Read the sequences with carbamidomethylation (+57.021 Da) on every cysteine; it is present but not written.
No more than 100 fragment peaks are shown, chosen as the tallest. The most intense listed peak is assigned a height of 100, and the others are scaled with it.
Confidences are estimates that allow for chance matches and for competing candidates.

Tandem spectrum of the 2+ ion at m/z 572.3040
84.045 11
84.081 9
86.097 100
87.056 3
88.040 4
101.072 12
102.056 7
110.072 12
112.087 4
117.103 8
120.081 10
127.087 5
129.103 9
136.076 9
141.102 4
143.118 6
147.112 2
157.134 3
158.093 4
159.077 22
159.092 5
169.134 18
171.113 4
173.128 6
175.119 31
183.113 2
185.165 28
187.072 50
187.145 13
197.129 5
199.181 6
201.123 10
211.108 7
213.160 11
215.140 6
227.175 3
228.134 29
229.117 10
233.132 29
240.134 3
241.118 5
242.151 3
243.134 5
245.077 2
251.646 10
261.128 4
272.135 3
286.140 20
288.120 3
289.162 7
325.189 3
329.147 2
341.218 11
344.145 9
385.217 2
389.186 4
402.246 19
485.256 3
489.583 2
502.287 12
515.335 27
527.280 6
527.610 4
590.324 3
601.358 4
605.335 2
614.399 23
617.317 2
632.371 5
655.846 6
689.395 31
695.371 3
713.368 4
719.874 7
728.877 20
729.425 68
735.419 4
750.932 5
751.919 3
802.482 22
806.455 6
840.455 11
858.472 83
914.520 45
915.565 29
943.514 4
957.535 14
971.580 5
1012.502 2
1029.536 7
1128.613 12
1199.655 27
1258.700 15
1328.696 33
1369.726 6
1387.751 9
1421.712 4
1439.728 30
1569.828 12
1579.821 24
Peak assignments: 175.119: y1+; 289.162: y2+; 402.246: y3+; 515.335: y4+; 614.399: y5+; 729.425: y6+; 858.472: y7+; 957.535: y8+; 187.072: b2+; 286.140: b3+; 158.093: y1-NH3+; 272.135: y2-NH3+; 385.217: y3-NH3+; 840.455: y7-H2O+; 88.040: a1+; 159.077: a2+; 341.218: internal ILN; 344.145: internal VED; 84.045: imm. E-H2O; 86.097: imm. L/I; 87.056: imm. N; 102.056: imm. E; 112.087: imm. R-NH3
Suggested sequence: DAVEDVILNR (0.99)
Mods: none
Formula: C48H82N14O18
Precursor mass error: +0.3 ppm
Explained intensity: 42%
Backbone bonds with an ion: 8 of 9

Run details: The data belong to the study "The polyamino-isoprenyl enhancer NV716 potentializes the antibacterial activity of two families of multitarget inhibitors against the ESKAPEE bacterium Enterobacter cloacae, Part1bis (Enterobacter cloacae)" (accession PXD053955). The sample under study is from Enterobacter cloacae. Cleaved with trypsin. Run on Q Exactive Plus. Fragments with a clear isotope pattern were recalculated as singly charged ions.